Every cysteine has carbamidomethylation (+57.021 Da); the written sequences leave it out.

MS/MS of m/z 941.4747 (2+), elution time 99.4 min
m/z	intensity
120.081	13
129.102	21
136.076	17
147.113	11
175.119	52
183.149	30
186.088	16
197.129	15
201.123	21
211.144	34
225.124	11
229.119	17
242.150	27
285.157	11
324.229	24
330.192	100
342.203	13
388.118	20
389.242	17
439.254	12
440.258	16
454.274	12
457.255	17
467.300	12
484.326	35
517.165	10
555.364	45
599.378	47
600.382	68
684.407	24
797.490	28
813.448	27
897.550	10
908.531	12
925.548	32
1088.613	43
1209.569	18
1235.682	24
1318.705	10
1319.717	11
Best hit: IQEEM[+15.9949]FYQLEAPVLR
Certainty: 99%
Formula: C85H132N20O26S
Calculated monoisotopic mass: 1880.9342 Da
Intensity explained: 39%
Bond coverage: 9 of 14
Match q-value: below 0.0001
Protein match: 3-methyl-2-oxobutanoate dehydrogenase subunit beta (bkdB, P9WIS1)
Location: 299-313
Protein's organism: Mycobacterium tuberculosis
Observed mass: 1880.935 Da
Order not shown by the fragments: I1-Q2, E3-M5, P12-L14
Fragment ions: 175.12: y_1, 555.36: y_5, 1088.61: y_9, 484.33: y_4, 925.55: y_8, 797.49: y_7, 242.15: b_2, 684.41: y_6, 1235.68: y_10, 136.08: imm(Y), 120.08: imm(F), 908.53: y_8-17, 467.30: y_4-17, 454.27: y_8-18^2+, 225.12: b_2-17

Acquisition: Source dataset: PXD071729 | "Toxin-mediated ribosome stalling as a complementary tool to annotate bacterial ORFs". This one is from Mycobacterium tuberculosis H37Rv. The protein sample was treated with trypsin for digestion. The experiment used Orbitrap Eclipse as its mass spectrometer.